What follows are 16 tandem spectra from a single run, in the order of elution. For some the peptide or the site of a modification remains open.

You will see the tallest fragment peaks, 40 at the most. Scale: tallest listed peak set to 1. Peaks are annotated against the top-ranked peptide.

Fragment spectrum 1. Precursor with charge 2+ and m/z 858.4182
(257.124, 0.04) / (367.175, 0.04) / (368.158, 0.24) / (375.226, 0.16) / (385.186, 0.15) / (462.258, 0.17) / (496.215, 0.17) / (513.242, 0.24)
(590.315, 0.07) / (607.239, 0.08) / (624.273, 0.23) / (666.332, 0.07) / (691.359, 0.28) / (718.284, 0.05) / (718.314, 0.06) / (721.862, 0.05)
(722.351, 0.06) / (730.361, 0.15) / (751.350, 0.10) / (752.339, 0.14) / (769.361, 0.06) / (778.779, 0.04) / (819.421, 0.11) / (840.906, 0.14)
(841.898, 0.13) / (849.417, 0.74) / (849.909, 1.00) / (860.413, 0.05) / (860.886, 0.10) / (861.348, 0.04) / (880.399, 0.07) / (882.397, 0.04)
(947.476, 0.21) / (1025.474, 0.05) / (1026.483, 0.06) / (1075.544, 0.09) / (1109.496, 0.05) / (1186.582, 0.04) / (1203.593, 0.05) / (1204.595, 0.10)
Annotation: nothing assigned
Putative peptide: none found
Neutral mass: 1714.822 Da

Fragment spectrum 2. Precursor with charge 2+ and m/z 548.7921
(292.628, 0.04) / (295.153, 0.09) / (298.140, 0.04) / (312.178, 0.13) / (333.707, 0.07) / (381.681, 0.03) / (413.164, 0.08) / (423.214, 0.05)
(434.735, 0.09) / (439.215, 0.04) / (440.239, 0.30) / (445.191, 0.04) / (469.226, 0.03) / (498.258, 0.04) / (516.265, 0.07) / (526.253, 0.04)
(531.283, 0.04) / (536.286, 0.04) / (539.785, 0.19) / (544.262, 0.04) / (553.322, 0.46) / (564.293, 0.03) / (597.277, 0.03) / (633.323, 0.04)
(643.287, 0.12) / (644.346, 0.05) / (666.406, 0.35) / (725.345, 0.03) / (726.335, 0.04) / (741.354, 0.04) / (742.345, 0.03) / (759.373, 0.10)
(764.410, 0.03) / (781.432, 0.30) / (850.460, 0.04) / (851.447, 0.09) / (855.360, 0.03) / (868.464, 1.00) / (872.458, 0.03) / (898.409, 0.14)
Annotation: y2-17 (295.153) | b3-18 (298.140) | y2 (312.178) | y5^2 (333.707) | b4-18 (413.164) | y3-17 (423.214) | y7^2 (434.735) | y3 (440.239) | a5 (516.265) | b5-18 (526.253) | precursor-18^2 (539.785) | b5 (544.262) | y4 (553.322) | y5 (666.406) | y6-17 (764.410) | y6 (781.432) | y7-18 (850.460) | y7 (868.464)
Putative peptide: EVSDIIQHR
Reliability: high
Could also be: none
Bonds covered: 6 of 8
Neutral mass: 1095.570 Da

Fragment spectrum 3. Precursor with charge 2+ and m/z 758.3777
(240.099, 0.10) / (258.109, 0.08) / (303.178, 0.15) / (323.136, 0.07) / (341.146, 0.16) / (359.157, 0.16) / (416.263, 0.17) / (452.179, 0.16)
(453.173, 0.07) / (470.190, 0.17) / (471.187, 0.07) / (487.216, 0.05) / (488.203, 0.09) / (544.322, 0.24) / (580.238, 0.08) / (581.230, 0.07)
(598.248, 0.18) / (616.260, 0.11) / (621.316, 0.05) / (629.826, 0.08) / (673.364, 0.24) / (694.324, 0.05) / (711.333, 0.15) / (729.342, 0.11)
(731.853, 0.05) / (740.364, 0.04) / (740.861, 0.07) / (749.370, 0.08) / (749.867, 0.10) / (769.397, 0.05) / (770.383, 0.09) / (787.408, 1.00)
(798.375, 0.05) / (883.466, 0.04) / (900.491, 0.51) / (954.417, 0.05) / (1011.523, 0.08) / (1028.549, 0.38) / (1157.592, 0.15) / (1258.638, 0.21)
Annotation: nothing assigned
Putative peptide: no peptide assigned
Neutral mass: 1514.741 Da

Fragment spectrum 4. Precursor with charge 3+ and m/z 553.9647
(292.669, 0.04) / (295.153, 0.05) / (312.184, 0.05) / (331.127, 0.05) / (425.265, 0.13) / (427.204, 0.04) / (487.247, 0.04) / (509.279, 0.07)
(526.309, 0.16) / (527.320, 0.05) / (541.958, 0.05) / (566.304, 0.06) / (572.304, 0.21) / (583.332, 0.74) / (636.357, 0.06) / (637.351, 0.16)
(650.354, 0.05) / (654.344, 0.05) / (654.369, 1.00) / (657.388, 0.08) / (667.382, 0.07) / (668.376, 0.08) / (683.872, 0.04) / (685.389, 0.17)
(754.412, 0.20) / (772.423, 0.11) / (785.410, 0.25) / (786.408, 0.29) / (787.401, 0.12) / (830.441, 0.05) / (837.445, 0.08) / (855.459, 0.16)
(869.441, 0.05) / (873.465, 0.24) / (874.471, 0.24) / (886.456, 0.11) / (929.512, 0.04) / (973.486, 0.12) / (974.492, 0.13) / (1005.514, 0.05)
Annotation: nothing assigned
Putative peptide: no peptide assigned
Neutral mass: 1658.872 Da

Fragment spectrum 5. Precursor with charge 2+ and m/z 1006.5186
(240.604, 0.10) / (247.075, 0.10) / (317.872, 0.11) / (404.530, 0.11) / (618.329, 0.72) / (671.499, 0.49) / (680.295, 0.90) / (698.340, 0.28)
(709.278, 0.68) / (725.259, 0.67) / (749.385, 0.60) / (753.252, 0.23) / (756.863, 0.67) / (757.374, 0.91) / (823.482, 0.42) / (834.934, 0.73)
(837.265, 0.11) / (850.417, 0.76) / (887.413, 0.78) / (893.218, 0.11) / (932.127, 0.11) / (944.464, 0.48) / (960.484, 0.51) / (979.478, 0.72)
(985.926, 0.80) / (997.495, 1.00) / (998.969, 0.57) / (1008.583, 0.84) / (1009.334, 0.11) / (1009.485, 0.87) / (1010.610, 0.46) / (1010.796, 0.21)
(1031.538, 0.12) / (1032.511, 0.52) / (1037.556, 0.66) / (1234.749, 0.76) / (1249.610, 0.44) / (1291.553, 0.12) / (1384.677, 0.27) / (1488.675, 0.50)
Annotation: nothing assigned
Putative peptide: unidentified
Neutral mass: 2011.023 Da

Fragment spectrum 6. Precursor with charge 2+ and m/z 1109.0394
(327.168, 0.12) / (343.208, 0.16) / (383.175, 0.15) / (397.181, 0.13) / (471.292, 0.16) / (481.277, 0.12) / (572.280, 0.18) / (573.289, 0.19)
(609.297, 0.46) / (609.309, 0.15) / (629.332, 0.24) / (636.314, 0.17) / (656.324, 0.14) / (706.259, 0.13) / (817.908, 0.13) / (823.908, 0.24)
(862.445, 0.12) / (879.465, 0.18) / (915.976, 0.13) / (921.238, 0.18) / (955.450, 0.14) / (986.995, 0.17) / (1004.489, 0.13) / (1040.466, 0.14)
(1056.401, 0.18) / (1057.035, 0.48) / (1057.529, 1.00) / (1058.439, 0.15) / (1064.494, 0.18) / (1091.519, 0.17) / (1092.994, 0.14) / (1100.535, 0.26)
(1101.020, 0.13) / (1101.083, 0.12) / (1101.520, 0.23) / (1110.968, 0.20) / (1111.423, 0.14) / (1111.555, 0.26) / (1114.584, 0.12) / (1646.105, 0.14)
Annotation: nothing assigned
Putative peptide: unassigned
Neutral mass: 2216.064 Da

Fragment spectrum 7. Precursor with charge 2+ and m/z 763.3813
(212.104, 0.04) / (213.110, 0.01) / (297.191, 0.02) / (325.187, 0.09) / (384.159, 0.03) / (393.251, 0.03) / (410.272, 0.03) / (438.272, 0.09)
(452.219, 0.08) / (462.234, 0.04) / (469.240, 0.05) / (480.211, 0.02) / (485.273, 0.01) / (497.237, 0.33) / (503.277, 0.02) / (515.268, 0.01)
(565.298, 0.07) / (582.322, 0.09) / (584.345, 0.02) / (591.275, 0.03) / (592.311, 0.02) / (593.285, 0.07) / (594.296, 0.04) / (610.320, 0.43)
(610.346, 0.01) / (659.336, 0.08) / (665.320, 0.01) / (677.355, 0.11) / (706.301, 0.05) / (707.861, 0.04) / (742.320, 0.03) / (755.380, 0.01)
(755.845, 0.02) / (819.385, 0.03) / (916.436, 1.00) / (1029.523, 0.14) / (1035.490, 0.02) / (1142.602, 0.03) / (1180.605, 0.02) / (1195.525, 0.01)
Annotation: b4 (497.237) | y9^2 (515.268) | y5 (591.275) | b5-18 (592.311) | b5 (610.320) | y7 (819.385) | y8 (916.436) | y9 (1029.523)
Putative peptide: TFTFLPDINNTDK
Reliability: moderate
Could also be: none
Neutral mass: 1524.748 Da

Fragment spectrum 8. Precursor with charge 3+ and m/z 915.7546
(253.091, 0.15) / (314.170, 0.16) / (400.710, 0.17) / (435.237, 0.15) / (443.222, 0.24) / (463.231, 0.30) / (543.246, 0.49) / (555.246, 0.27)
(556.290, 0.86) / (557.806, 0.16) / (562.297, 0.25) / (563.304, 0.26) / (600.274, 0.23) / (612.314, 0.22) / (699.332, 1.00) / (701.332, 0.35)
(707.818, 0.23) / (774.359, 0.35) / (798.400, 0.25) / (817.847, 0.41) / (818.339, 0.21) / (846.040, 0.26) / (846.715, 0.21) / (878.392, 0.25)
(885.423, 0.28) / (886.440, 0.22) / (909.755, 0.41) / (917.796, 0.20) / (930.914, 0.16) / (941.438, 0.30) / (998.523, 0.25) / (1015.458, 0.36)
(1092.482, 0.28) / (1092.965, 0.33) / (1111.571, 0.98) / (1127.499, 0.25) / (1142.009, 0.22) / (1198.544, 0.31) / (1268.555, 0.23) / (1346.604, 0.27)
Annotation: nothing assigned
Putative peptide: unidentified
Neutral mass: 2744.242 Da

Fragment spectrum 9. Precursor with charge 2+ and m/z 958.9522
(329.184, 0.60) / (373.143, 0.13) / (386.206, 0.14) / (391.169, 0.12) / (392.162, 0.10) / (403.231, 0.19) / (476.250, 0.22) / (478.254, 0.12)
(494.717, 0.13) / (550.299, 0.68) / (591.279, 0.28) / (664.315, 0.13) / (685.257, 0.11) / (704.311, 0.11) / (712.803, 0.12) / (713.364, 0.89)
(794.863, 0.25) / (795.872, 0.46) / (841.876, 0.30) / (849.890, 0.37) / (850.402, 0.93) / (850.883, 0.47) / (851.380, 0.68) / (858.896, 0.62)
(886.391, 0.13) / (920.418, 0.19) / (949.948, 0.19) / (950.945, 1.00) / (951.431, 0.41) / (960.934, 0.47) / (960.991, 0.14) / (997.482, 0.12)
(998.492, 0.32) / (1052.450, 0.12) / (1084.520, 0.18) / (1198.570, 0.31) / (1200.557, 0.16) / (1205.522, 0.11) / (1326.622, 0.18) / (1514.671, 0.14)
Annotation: nothing assigned
Putative peptide: not identified
Neutral mass: 1915.890 Da

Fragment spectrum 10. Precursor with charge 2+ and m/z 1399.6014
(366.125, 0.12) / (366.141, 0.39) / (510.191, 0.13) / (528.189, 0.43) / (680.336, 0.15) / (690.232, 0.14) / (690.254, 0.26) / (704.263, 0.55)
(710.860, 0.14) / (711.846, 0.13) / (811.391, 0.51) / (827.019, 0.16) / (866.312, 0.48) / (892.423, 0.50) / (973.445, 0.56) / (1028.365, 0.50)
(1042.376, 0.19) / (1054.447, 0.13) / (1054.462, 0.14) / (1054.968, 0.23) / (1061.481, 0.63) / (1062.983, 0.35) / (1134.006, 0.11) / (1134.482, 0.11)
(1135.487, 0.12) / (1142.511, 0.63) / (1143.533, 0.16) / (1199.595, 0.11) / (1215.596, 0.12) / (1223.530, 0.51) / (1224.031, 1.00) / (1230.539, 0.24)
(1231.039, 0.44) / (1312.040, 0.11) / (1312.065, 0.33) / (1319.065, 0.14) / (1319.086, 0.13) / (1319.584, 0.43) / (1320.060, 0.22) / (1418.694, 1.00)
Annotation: nothing assigned
Putative peptide: no peptide assigned
Neutral mass: 2797.188 Da

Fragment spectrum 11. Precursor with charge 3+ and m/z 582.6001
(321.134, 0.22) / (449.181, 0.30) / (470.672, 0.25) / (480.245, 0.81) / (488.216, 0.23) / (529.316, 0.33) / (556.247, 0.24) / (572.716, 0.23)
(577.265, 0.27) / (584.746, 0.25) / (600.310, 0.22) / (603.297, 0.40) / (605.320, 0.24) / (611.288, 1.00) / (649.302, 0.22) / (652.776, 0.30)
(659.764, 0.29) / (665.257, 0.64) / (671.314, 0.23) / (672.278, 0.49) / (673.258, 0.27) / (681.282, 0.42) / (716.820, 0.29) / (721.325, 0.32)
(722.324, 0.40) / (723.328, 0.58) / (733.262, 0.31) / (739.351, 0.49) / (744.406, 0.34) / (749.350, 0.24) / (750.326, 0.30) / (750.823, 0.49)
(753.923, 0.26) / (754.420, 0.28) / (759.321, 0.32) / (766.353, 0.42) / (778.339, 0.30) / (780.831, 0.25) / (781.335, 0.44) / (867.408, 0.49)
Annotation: nothing assigned
Putative peptide: not identified
Neutral mass: 1744.778 Da

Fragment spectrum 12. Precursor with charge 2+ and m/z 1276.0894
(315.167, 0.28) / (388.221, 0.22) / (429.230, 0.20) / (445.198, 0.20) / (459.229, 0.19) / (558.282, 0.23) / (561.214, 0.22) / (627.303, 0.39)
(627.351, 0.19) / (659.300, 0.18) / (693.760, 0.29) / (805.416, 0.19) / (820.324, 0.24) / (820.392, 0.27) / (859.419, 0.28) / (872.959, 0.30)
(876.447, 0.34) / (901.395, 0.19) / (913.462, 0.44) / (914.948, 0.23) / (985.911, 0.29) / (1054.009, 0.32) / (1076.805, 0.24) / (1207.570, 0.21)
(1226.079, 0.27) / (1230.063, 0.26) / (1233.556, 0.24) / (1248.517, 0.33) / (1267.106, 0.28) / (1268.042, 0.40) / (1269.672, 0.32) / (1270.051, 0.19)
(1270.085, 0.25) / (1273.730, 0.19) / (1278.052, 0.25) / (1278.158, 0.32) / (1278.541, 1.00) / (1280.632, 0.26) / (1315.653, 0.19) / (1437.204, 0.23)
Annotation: nothing assigned
Putative peptide: none found
Neutral mass: 2550.164 Da

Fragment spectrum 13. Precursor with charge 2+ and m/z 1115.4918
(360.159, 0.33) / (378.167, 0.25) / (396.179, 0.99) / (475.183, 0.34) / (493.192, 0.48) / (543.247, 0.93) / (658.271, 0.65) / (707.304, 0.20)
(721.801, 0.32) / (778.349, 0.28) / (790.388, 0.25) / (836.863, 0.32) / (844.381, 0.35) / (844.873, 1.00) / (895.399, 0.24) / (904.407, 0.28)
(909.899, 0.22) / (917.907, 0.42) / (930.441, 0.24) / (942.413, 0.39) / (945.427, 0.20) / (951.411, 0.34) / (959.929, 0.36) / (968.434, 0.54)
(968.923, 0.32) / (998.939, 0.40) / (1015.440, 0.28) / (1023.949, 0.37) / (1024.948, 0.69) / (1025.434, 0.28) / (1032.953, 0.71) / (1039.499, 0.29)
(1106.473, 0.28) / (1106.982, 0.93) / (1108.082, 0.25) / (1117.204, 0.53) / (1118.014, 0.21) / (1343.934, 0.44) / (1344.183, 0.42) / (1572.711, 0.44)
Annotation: nothing assigned
Putative peptide: unidentified
Neutral mass: 2228.969 Da

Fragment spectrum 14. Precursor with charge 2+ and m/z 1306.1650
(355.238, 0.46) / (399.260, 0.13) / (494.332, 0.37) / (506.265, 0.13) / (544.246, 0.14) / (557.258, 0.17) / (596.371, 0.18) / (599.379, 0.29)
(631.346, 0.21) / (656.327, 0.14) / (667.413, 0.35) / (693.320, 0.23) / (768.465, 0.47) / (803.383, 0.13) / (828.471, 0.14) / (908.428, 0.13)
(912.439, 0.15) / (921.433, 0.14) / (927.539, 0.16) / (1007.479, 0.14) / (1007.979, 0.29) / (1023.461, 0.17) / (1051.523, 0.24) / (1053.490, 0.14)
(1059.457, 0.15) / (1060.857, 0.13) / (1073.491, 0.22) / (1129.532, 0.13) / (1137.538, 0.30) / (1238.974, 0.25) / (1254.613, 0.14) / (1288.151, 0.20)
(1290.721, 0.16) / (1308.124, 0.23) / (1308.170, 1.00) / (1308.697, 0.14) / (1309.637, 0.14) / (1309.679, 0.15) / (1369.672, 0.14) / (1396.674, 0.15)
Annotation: b4 (399.260) | b5-18 (494.332) | b6 (599.379) | y9-17 (921.433) | y10 (1053.490)
Putative peptide: ALLTISPMITEQLFDNEFSGSGIK
Reliability: low
Could also be: none
Neutral mass: 2610.315 Da

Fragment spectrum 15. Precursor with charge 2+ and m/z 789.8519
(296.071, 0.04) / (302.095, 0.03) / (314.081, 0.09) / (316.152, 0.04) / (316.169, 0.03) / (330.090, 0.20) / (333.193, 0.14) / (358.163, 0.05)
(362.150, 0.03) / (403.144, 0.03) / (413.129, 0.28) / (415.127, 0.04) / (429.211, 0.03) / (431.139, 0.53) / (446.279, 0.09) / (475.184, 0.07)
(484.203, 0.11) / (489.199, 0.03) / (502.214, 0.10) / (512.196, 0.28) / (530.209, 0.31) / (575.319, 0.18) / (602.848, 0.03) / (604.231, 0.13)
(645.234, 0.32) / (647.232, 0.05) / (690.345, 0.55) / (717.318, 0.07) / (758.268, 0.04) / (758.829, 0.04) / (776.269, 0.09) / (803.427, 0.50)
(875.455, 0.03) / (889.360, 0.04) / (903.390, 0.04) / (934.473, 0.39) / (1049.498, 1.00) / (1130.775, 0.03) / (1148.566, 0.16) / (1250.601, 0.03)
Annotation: nothing assigned
Putative peptide: none found
Neutral mass: 1577.689 Da

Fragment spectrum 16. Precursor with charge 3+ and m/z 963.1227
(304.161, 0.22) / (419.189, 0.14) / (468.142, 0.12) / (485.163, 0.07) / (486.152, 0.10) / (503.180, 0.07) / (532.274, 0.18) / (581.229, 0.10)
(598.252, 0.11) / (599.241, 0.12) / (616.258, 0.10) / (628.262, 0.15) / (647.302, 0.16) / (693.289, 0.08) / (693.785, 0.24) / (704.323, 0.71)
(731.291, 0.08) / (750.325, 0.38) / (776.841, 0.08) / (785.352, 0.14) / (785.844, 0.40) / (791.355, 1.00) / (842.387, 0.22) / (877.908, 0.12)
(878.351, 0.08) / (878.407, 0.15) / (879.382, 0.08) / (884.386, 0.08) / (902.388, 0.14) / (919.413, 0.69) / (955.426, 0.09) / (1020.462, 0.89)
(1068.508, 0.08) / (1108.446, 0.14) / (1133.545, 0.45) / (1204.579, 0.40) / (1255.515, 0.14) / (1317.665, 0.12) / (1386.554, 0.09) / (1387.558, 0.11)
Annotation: nothing assigned
Putative peptide: unassigned
Neutral mass: 2886.346 Da
Some peaks fit a peptide that may have been co-isolated: DNNGTIDFTEFMLAIALTQSGDLDER (3+, m/z 962.78): y2 (304.161) | y3 (419.189) | y4 (532.274) | y5 (647.302) | y6 (704.323) | y7 (791.355) | y8 (919.413) | y9 (1020.462) | y10 (1133.545) | y11 (1204.579) | y12 (1317.665)

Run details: The sample originates from Adineta vaga. Bdelloid rotifer Adineta vaga was exposed to X-ray radiation and its soluble proteome was compared with non-irradiated animals at several times after irradiation. The aim was to find proteins induced by ionizing radiation, such as a horizontally acquired DNA ligase. Sample conditions: material: whole animal soluble protein extract. Proteins were subjected to digestion with trypsin. Mass spectrometer used: timsTOF Pro.